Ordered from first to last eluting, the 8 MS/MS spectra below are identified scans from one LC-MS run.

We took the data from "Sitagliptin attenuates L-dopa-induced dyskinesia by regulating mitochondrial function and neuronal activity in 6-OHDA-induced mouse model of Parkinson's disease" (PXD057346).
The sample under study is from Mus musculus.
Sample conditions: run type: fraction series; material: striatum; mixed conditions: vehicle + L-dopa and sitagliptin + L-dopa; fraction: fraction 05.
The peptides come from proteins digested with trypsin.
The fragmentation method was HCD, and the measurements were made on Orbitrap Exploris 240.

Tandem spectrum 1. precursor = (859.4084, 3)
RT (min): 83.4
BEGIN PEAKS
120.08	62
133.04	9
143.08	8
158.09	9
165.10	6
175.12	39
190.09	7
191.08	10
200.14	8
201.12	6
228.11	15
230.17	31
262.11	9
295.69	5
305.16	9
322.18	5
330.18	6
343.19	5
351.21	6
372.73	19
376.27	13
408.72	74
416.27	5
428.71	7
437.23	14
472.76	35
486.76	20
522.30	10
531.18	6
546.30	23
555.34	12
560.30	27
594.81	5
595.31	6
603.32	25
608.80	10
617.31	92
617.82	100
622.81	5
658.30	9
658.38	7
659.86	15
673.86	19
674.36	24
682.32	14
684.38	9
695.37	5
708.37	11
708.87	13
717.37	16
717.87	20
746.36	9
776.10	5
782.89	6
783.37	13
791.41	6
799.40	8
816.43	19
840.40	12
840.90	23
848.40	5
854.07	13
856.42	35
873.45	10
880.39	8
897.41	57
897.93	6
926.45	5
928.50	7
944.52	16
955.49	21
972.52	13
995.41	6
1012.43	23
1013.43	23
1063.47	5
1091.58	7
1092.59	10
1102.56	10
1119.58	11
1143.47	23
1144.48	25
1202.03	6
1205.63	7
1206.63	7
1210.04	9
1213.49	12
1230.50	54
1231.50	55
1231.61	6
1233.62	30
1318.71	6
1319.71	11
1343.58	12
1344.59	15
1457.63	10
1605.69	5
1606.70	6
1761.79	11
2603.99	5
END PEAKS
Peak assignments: {"b9^2 iso1": 617.82, "b9^2": 617.31, "b5^2": 408.72, "imm. F": 120.08, "y7": 897.41, "y10 iso1": 1231.50, "y10": 1230.50, "y1": 175.12, "b6-NH3": 856.42, "tag ion": 230.17, "b9": 1233.62, "b8^2": 560.30, "y9 iso1": 1144.48, "b10^2 iso1": 674.36, "b13^2 iso1": 840.90, "y8 iso1": 1013.43, "y9": 1143.47, "y8": 1012.43, "b7-NH3": 955.49, "b11^2 iso1": 717.87, "b7^2": 486.76, "b5": 816.43, "b10^2": 673.86, "a7": 944.52, "b11^2": 717.37, "y11 iso1": 1344.59, "b6^2": 437.23, "y5": 682.32, "b11-H2O^2 iso1": 708.87, "b7": 972.52, "y6": 783.37, "y10-NH3": 1213.49, "b3-NH3": 555.34, "b13^2": 840.40, "y11": 1343.58, "b8": 1119.58, "b11-H2O^2": 708.37, "b8-NH3": 1102.56, "y12": 1457.63, "y4": 522.30, "b9-NH3^2": 608.80, "b6": 873.45, "b4-NH3": 684.38, "y2-NH3": 305.16, "int. FN": 262.11, "imm. C(cam)": 133.04, "y1-NH3": 158.09, "b5-NH3": 799.40, "y7-NH3": 880.39, "a8": 1091.58, "b6-NH3^2": 428.71, "a9 iso1": 1206.63, "a9": 1205.63, "y8-NH3": 995.41, "b4^2": 351.21, "int. IS": 201.12, "b12^2": 782.89, "b2": 416.27, "y2": 322.18}
Best hit: [TMT6plex]-SVREDGVFNISMDNTC[Carbamidomethyl]SLFR, firm
Modified residues: a TMT 6/10/11-plex tag on the N-terminus and carbamidomethylation on C16; Neutral mass: 2575.203 Da

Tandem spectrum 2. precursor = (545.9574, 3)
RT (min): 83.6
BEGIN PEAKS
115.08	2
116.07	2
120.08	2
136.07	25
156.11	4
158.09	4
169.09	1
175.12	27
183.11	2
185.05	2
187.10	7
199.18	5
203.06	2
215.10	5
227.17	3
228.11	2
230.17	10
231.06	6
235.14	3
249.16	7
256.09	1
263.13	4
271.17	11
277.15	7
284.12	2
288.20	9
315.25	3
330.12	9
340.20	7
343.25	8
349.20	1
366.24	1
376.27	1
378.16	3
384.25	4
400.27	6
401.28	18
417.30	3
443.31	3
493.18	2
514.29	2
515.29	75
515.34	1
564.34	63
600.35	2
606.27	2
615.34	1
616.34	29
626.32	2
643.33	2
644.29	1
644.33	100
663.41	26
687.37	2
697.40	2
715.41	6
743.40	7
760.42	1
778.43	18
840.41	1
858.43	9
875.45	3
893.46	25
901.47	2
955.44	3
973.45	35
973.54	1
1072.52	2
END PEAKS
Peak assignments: {"b4": 644.33, "b3": 515.29, "y4": 564.34, "b7": 973.45, "a4": 616.34, "y1": 175.12, "y5": 663.41, "imm. Y": 136.07, "y7": 893.46, "y6": 778.43, "y3": 401.28, "y2-NH3": 271.17, "tag ion": 230.17, "int. VDD": 330.12, "b6": 858.43, "y2": 288.20, "b1": 343.25, "int. VD-CO": 187.10, "int. YL": 277.15, "b5": 743.40, "int. YL-CO": 249.16, "a5": 715.41, "b2": 400.27, "int. DD": 231.06, "int. LI-CO": 199.18, "int. VD": 215.10, "y1-NH3": 158.09, "y3-NH3": 384.25, "int. VY": 263.13, "y7-H2O": 875.45, "a1": 315.25, "int. DVY": 378.16, "int. LI": 227.17, "int. VY-CO": 235.14, "b7-H2O": 955.44, "int. DDVY": 493.18, "int. DD-CO": 203.06, "b8": 1072.52, "b4-H2O": 626.32, "b6-H2O": 840.41, "y6-H2O": 760.42}
Best hit: [TMT6plex]-LGDEVDDVYLIR, firm
Modified residues: a TMT 6/10/11-plex tag on the N-terminus; Neutral mass: 1634.850 Da

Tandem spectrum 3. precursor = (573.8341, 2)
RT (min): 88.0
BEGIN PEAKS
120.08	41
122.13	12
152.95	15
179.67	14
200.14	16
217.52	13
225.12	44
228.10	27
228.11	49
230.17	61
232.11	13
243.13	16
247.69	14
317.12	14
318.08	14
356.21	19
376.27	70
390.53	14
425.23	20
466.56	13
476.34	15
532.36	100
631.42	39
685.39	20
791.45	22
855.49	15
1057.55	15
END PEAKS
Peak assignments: {"y3": 532.36, "y1": 376.27, "tag ion": 230.17, "b2-H2O": 225.12, "y4": 631.42, "y5": 791.45, "b3": 356.21, "b2": 243.13, "int. C[Carbamidomethyl]VG": 317.12}
Best hit: [Acetyl]-SLLC[Carbamidomethyl]VGVK[TMT6plex], firm
Modified residues: acetylation on the N-terminus, carbamidomethylation on C4 and a TMT 6/10/11-plex tag on K8; Neutral mass: 1145.654 Da

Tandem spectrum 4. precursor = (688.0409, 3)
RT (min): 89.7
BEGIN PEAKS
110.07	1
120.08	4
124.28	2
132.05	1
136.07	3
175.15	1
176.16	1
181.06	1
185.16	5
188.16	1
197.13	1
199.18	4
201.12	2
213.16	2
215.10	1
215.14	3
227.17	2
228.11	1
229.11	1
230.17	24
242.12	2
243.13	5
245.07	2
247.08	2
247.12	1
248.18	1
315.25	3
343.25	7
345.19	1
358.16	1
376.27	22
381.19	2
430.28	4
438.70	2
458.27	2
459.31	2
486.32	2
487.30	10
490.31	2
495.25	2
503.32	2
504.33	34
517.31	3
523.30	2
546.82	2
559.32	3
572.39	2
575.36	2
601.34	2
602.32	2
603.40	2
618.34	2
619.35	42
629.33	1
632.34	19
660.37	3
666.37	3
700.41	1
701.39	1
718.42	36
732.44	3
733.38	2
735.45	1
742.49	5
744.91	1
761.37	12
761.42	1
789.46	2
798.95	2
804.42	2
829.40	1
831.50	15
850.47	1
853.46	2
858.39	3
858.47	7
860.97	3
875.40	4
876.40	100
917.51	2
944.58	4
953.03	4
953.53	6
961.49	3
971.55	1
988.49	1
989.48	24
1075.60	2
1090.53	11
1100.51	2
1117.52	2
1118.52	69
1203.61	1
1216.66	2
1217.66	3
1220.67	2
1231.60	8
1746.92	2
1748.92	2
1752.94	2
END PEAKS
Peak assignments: {"b6": 876.40, "b8": 1118.52, "y3": 619.35, "y4": 718.42, "y2": 504.33, "b7": 989.48, "tag ion": 230.17, "y1": 376.27, "b4": 632.34, "y5": 831.50, "b5": 761.37, "a8": 1090.53, "y2-NH3": 487.30, "b9": 1231.60, "b1": 343.25, "int. LE": 243.13, "int. IV-CO": 185.16, "b2": 430.28, "int. II-CO": 199.18, "y6": 944.58, "b3": 517.31, "b6-H2O": 858.39, "int. LE-CO": 215.14, "a1": 315.25, "a7": 961.49, "y2-H2O": 486.32, "int. DE": 245.07, "y3-NH3": 602.32, "b8-H2O": 1100.51, "int. DL-CO": 201.12, "a5": 733.38, "int. II": 227.17, "y3-H2O": 601.34, "int. IV": 213.16, "a9": 1203.61, "y4-NH3": 701.39, "y4-H2O": 700.41, "int. DL": 229.11, "int. VD": 215.10, "int. EDL": 358.16}
Best hit: [TMT6plex]-LSSDEDLEIIVDQK[TMT6plex], firm
Modified residues: a TMT 6/10/11-plex tag on the N-terminus and a TMT 6/10/11-plex tag on K14; Neutral mass: 2061.101 Da

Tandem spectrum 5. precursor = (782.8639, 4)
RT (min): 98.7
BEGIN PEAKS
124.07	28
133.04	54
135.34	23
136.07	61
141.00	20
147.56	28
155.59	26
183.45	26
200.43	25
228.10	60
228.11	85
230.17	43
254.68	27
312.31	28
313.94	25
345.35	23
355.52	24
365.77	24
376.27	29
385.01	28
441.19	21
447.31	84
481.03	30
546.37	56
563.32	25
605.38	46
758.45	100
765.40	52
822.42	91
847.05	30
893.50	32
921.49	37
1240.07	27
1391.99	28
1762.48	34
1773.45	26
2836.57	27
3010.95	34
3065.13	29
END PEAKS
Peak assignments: {"y5": 758.45, "b5": 822.42, "y2": 447.31, "imm. Y": 136.07, "y3": 546.37, "imm. C(cam)": 133.04, "b4": 765.40, "b3": 605.38, "tag ion": 230.17, "b6": 921.49, "a6": 893.50, "y1": 376.27}
Best hit: [TMT6plex]-VLYC[Carbamidomethyl]GVC[Carbamidomethyl]SLPTEYC[Carbamidomethyl]EYM[Oxidation]PDVAK[TMT6plex], good
Modified residues: a TMT 6/10/11-plex tag on the N-terminus, carbamidomethylation on C4, carbamidomethylation on C7, carbamidomethylation on C14, oxidation on M17 and a TMT 6/10/11-plex tag on K22; Neutral mass: 3127.426 Da

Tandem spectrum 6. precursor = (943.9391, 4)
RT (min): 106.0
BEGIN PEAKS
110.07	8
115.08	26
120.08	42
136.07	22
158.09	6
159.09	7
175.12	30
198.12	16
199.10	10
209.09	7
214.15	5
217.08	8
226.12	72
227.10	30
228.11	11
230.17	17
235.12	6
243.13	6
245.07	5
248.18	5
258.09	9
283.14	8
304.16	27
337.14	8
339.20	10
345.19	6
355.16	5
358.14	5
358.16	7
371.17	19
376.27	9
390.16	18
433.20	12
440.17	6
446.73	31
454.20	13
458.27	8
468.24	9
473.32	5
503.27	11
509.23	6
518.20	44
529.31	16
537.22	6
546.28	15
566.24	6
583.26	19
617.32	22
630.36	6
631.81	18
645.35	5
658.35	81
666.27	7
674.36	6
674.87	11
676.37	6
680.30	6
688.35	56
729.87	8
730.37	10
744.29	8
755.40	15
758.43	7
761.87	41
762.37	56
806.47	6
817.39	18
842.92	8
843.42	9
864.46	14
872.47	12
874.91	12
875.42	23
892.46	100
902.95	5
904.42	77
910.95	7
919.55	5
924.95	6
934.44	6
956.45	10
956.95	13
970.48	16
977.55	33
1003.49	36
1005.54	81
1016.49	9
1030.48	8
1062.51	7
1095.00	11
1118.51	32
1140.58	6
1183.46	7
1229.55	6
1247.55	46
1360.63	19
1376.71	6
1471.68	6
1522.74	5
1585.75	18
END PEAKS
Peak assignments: {"b6": 892.46, "b4": 658.35, "b7": 1005.54, "y8": 904.42, "int. PQ": 226.12, "b11^2 iso1": 762.37, "y6": 688.35, "y11": 1247.55, "int. PC[Carbamidomethyl]LM[Oxidation]": 518.20, "imm. F": 120.08, "b11^2": 761.87, "y9": 1003.49, "a7": 977.55, "y10": 1118.51, "b6^2": 446.73, "int. EP": 227.10, "y1": 175.12, "y2": 304.16, "b13^2 iso1": 875.42, "imm. Y": 136.07, "y5": 617.32, "y12": 1360.63, "int. IPC[Carbamidomethyl]": 371.17, "int. PQIED": 583.26, "y14": 1585.75, "b9^2": 631.81, "y7": 817.39, "int. PEY": 390.16, "tag ion": 230.17, "b3": 529.31, "int. PQ-CO": 198.12, "y4": 546.28, "b5": 755.40, "a6": 864.46, "b14^2 iso1": 956.95, "y3": 433.20, "b13^2": 874.91, "b7^2": 503.27, "b14^2": 956.45, "int. EP-CO": 199.10, "int. PQI": 339.20, "int. PC[Carbamidomethyl]": 258.09, "int. EPQI": 468.24, "int. EPQ-H2O": 337.14, "imm. H": 110.07, "b2": 458.27, "int. SE": 217.08, "int. PC[Carbamidomethyl]LM[Oxidation]PE": 744.29, "int. PEYFE": 666.27, "int. IED": 358.16, "int. EP-H2O": 209.09, "y1-NH3": 158.09, "a4": 630.36, "y13-NH3": 1471.68, "int. PH": 235.12, "int. IE": 243.13, "y11-H2O": 1229.55, "int. EYF": 440.17, "int. PEYF": 537.22, "b1": 345.19, "b11": 1522.74, "int. ED": 245.07, "int. EPQ": 355.16}
Best hit: [TMT6plex]-DIAEPHIPC[Carbamidomethyl]LM[Oxidation]PEYFEPQIEDVSEAALEER, firm
Modified residues: a TMT 6/10/11-plex tag on the N-terminus, carbamidomethylation on C9 and oxidation on M11; Neutral mass: 3771.727 Da

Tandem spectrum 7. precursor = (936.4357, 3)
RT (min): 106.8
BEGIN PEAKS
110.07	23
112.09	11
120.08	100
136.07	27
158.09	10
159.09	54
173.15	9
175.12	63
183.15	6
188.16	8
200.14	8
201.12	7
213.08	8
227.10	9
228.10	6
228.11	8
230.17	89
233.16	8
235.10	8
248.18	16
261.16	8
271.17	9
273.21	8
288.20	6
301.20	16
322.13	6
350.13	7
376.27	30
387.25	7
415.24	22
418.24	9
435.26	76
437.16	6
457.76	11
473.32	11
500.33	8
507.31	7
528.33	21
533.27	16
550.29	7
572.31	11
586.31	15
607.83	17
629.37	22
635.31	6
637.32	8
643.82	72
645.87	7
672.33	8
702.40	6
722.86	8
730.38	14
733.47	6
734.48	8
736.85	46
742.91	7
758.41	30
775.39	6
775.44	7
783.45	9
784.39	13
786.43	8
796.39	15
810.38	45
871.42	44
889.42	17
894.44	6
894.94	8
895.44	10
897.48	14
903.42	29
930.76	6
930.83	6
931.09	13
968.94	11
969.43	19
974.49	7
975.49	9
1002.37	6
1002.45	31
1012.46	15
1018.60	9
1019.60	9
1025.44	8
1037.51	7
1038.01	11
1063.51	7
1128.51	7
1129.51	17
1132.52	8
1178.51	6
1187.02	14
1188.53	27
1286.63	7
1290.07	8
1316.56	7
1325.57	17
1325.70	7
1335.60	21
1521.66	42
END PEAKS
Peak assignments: {"imm. F": 120.08, "tag ion": 230.17, "y3": 435.26, "b9^2": 643.82, "y1": 175.12, "imm. W": 159.09, "b11^2": 736.85, "b12^2": 810.38, "y7": 871.42, "y12": 1521.66, "y8": 1002.45, "b5": 758.41, "b13^2": 903.42, "y9": 1188.53, "b4": 629.37, "b2": 415.24, "b3": 528.33, "y10": 1335.60, "b17^2": 1129.51, "y4-NH3": 533.27, "b1": 301.20, "b15^2": 1012.46, "b8^2": 586.31, "b6-NH3": 897.48, "b18^2": 1187.02, "y6": 784.39, "precursor-NH3^3 iso1": 931.09, "b6^2": 457.76, "imm. R-NH3": 112.09, "b14^2": 968.94, "y1-NH3": 158.09, "y2-NH3": 271.17, "y3-NH3": 418.24, "int. SF": 235.10, "int. FL": 261.16, "int. FL-CO": 233.16, "y16^2": 1025.44, "y5": 637.32, "a1": 273.21, "a3": 500.33, "b10^2": 672.33, "int. FSD": 350.13, "b9": 1286.63, "y4": 550.29, "a2": 387.25, "y2": 288.20, "b18-NH3^2": 1178.51, "int. SFS": 322.13, "int. SFSD": 437.16, "b9-NH3^2": 635.31, "precursor-NH3^3": 930.76}
Best hit: [TMT6plex]-ANLTERQEDGEFWMSFSDFLR, firm
Modified residues: a TMT 6/10/11-plex tag on the N-terminus; Neutral mass: 2806.285 Da

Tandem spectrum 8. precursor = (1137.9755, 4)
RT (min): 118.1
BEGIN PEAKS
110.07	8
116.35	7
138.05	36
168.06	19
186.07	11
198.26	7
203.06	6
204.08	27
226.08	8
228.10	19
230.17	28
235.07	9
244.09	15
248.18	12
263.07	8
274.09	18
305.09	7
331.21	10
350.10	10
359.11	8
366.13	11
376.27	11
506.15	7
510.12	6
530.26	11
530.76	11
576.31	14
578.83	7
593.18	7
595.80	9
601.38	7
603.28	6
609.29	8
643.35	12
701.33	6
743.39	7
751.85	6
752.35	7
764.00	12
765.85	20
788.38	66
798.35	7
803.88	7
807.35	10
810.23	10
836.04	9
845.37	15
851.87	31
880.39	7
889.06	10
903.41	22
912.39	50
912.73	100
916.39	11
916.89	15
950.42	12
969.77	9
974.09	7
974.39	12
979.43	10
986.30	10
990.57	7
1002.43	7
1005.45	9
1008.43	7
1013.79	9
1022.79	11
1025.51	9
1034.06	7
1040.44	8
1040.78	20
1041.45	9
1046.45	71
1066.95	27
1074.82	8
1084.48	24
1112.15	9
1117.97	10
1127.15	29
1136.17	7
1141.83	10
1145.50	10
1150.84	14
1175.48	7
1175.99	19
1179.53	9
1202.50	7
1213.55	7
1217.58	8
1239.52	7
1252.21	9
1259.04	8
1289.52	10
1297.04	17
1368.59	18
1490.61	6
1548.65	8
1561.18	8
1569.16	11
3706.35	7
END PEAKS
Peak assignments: {"b23^3 iso1": 912.73, "b27^3": 1046.45, "b6": 788.38, "b23^3": 912.39, "b15^2": 851.87, "b29^3": 1127.15, "tag ion": 230.17, "b18^2": 1066.95, "b7": 903.41, "b13^2": 765.85, "b16^2 iso1": 916.89, "b30^3": 1150.84, "b4": 576.31, "b8^2 iso1": 530.76, "b16^2": 916.39, "b27^2": 1569.16, "b8^2": 530.26, "int. SM[Oxidation]D": 350.10, "y9": 986.30, "b1": 331.21, "b20^3": 807.35, "int. DQD": 359.11, "b10": 1217.58, "b10^2": 609.29, "int. GC[Carbamidomethyl]S": 305.09, "int. M[Oxidation]DQD": 506.15, "b12^2": 701.33, "int. C[Carbamidomethyl]SM[Oxidation]D": 510.12}
Best hit: [TMT6plex]-TTGSPDDRSAPSEGDEWDRMISDISSDIEALGC[Carbamidomethyl]SM[Oxidation]DQDSA, good
Modified residues: a TMT 6/10/11-plex tag on the N-terminus, carbamidomethylation on C33 and oxidation on M35; Neutral mass: 4547.873 Da